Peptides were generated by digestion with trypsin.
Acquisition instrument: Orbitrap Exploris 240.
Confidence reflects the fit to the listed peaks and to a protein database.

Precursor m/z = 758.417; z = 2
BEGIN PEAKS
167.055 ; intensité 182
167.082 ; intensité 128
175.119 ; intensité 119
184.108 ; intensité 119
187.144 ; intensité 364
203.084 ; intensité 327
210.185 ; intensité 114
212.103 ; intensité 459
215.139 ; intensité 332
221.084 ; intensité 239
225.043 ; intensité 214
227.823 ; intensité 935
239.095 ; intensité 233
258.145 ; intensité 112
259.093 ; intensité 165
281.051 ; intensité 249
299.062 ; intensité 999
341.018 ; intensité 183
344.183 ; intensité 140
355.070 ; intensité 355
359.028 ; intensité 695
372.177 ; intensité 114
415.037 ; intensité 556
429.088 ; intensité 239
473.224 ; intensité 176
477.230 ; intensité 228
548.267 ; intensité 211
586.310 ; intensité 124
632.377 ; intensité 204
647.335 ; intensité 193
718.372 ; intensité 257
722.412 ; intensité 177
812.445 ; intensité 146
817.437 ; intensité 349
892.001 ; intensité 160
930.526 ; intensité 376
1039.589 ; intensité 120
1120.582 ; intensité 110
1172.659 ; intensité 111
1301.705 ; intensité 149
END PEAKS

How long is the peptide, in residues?
It has 15 residues.

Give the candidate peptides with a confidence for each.
* TLEEIIVAVAGDASK [0.99]

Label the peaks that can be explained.
a2 187.144 | b2 215.139 | b3 344.183 | int LEE 372.177 | b4 473.224 | y5 477.230 | y6 548.267 | b5 586.310 | y7 647.335 | y8 718.372 | y9 817.437 | y10 930.526 | y12 1172.659 | y13 1301.705

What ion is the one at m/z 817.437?
The identity of the m/z 817.437 peak is y9: the last 9 residues (VAVAGDASK), charge 1+.

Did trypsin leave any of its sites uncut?
Missed cleavages: none.

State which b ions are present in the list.
b2, b3, b4 and b5.